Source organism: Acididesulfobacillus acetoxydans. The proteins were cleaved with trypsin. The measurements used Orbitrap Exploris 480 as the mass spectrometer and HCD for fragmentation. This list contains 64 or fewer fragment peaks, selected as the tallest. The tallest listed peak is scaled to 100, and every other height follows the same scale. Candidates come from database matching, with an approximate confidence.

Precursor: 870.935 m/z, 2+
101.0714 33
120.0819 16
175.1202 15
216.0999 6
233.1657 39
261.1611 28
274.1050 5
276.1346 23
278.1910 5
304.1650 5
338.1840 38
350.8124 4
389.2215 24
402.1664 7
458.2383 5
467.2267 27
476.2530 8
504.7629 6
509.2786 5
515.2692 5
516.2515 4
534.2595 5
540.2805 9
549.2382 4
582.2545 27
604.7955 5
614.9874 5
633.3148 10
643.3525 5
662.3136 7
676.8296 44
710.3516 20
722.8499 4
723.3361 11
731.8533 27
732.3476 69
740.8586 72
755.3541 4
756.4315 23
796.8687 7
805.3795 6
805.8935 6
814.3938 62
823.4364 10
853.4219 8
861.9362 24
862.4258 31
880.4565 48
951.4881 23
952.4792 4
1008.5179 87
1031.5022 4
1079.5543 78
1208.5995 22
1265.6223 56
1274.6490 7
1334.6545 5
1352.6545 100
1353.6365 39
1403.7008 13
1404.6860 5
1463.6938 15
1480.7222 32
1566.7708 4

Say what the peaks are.
y1+ at 175.12, y2+ at 338.18, y3+ at 467.23, y4+ at 582.25, y5+ at 710.35, y6+ at 823.44, y7+ at 880.46, y8+ at 951.49, y9+ at 1008.52, y9++ at 504.76, y10+ at 1079.55, y10++ at 540.28, y11+ at 1208.60, y11++ at 604.80, y12+ at 1265.62, y12++ at 633.31, y13+ at 1352.65, y13++ at 676.83, y14+ at 1480.72, y14++ at 740.86, y15++ at 814.39, b2+ at 261.16, b3+ at 389.22, b4+ at 476.25, b6+ at 662.31, b13+ at 1274.65, b14+ at 1403.70, y13-H2O+ at 1334.65, y14-NH3+ at 1463.69, y14-H2O++ at 731.85, y14-NH3++ at 732.35, b4-H2O+ at 458.24, b5-H2O+ at 515.27, b5-NH3+ at 516.25, a2+ at 233.17, precursor-H2O++ at 861.94, precursor-NH3++ at 862.43, internal QS at 216.10, internal SGE at 274.11, internal FQ at 276.13, internal QSGE at 402.17, immonium Q at 101.07, immonium F at 120.08

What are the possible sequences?
IFQSGEAGAGLKDEYR [very strong]

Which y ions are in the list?
y1, y2, y3, y4, y5, y6, y7, y8, y9, y10, y11, y12, y13, y14 and y15.